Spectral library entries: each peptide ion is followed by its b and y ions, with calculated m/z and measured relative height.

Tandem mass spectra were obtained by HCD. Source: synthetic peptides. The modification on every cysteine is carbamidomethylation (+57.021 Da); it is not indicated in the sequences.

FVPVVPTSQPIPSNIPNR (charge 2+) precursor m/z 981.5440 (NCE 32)
247.144 76 b2
344.197 92 b3
386.215 114 y3
443.265 200 b4
542.334 39 b5
710.881 164 y13^2+
760.415 48 y14^2+
797.426 266 y7
858.476 33 y16^2+
910.510 27 y8
1007.563 429 y9
1135.622 57 y10
1222.654 63 y11
1323.702 30 y12
1420.754 999 y13
1519.823 64 y14
1715.944 67 y16

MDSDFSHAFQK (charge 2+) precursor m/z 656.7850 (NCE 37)
147.113 537 y1
247.075 999 b2
275.171 175 y2
315.672 43 y5^2+
334.107 195 b3
359.188 48 y6^2+
422.240 418 y3
432.722 94 y7^2+
449.134 199 b4
490.235 112 y8^2+
493.277 566 y4
533.751 138 y9^2+
591.265 107 y10^2+
630.336 445 y5
717.368 540 y6
820.293 106 b7
864.436 333 y7
891.330 191 b8
979.463 189 y8
1038.399 88 b9
1066.495 320 y9
1181.522 263 y10

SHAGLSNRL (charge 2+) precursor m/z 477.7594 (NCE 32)
132.102 7 y1
225.098 776 b2
288.203 8 y2
296.135 171 b3
353.157 35 b4
402.246 13 y3
412.212 14 b8^2+
434.243 150 y8^2+
466.241 14 b5
489.278 91 y4
602.362 47 y5
659.383 482 y6
730.421 999 y7

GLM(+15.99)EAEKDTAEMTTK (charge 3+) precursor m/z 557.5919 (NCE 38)
147.113 999 y1
171.113 770 b2
248.160 876 y2
318.148 193 b3
349.208 556 y3
388.186 189 b7^2+
480.249 562 y4
512.753 117 y9^2+
577.274 92 y10^2+
609.291 500 y5
612.792 196 y11^2+
677.314 143 y12^2+
680.328 523 y6
750.831 166 y13^2+
781.376 383 y7
890.392 71 b8
896.403 638 y8
1024.498 253 y9
1153.541 105 y10

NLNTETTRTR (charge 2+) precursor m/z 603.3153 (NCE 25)
175.119 692 y1
228.134 999 b2
276.167 222 y2
342.177 148 b3
443.225 160 b4
489.752 500 y8^2+
546.294 439 y9^2+
634.363 421 y5
763.406 171 y6
978.496 329 y8
1031.512 392 b9

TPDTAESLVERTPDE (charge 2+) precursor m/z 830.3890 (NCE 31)
148.060 13 y1
199.108 316 b2
263.087 58 y2
314.135 726 b3
360.140 695 y3
415.182 398 b4
461.188 204 y4
486.219 338 b5
600.299 85 b11^2+
615.262 335 b6
617.289 461 y5
650.823 95 b12^2+
673.825 9 y12^2+
699.349 38 b13^2+
702.294 119 b7
731.339 7 y13^2+
746.332 678 y6
756.862 163 b14^2+
779.865 347 y14^2+
815.378 102 b8
845.400 868 y7
914.447 78 b9
958.484 423 y8
1043.489 35 b10
1045.516 999 y9
1174.559 732 y10
1199.590 165 b11
1245.596 450 y11
1300.638 203 b12
1346.643 265 y12
1461.670 208 y13
1558.723 21 y14

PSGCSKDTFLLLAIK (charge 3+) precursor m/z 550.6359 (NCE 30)
147.113 999 y1
185.092 359 b2
260.197 511 y2
331.234 406 y3
366.653 354 b7^2+
402.144 76 b4
417.177 185 b8^2+
444.318 339 y4
489.176 119 b5
490.711 108 b9^2+
557.402 631 y5
603.795 453 b11^2+
617.271 132 b6
670.486 548 y6
695.855 98 b13^2+
704.897 110 y12^2+
732.298 93 b7
733.408 510 y13^2+
817.555 231 y7
1033.629 208 y9
1206.582 112 b11

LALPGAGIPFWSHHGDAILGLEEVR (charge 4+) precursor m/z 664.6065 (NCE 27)
175.119 30 y1
185.128 488 b2
274.187 63 y2
298.213 169 b3
323.182 28 y5^2+
403.230 60 y3
408.235 84 y7^2+
523.324 11 b6
532.273 235 y4
552.948 14 b16^3+
580.345 89 b7
645.357 90 y5
654.849 29 y12^2+
654.999 95 y17^3+
693.429 54 b8
702.378 535 y6
754.387 16 y21^3+
766.894 48 y14^2+
786.738 999 y22^3+
815.462 220 y7
824.432 149 y23^3+
828.918 210 b16^2+
859.934 49 y15^2+
864.436 55 b17^2+
920.978 51 b18^2+
933.468 18 y16^2+
981.995 659 y17^2+
999.583 15 y9
1038.537 13 y18^2+
1067.047 34 y19^2+
1102.566 26 y20^2+
1131.077 49 y21^2+
1171.632 17 y11
1179.603 15 y22^2+

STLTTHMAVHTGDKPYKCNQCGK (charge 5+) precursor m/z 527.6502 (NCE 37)
147.113 539 y1
189.087 957 b2
204.134 706 y2
364.165 999 y3
447.700 251 y7^2+
492.223 201 y4
519.238 190 y13^3+
529.231 648 y8^2+
540.269 401 b10^2+
564.924 430 y14^3+
577.758 713 y9^2+
606.266 535 y5
641.805 661 y10^2+
665.306 381 y17^3+
710.992 628 y18^3+
727.829 461 y12^2+
766.297 828 y6
778.353 942 y13^2+
778.358 942 y20^3+
846.883 350 y14^2+
894.392 495 y7
896.417 276 y15^2+
931.935 252 y16^2+
997.456 439 y17^2+
1057.455 284 y8
1154.508 745 y9

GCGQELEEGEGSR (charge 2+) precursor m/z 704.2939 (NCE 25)
175.119 54 y1
218.059 476 b2
262.151 63 y2
275.081 94 b3
319.172 252 y3
403.139 243 b4
448.215 58 y4
505.237 483 y5
532.182 164 b5
567.257 64 y10^2+
595.768 150 y11^2+
634.279 570 y6
645.266 202 b6
675.783 66 y12^2+
763.322 999 y7
774.309 114 b7
876.406 840 y8
1005.448 759 y9
1089.415 97 b10
1133.507 108 y10
1190.528 895 y11

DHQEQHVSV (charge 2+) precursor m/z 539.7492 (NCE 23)
205.118 149 y2
253.093 304 b2
304.187 67 y3
381.152 73 b3
388.160 556 b6^2+
437.694 999 b7^2+
441.246 65 y4
481.210 603 b8^2+
482.236 155 y8^2+
510.194 56 b4
569.304 39 y5
638.253 81 b5
698.347 70 y6
775.312 251 b6
826.405 202 y7
874.380 134 b7

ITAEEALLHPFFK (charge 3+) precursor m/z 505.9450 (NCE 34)
147.113 118 y1
215.139 228 b2
294.181 202 y2
338.184 18 y5^2+
394.726 22 y6^2+
441.250 122 y3
486.787 59 y8^2+
538.293 999 b10^2+
538.302 999 y4
551.308 84 y9^2+
615.298 51 b6
615.830 99 y10^2+
651.348 109 y11^2+
675.361 284 y5
701.872 63 y12^2+
728.383 19 b7
788.445 286 y6
901.529 248 y7
972.567 301 y8
1101.609 218 y9
1230.652 129 y10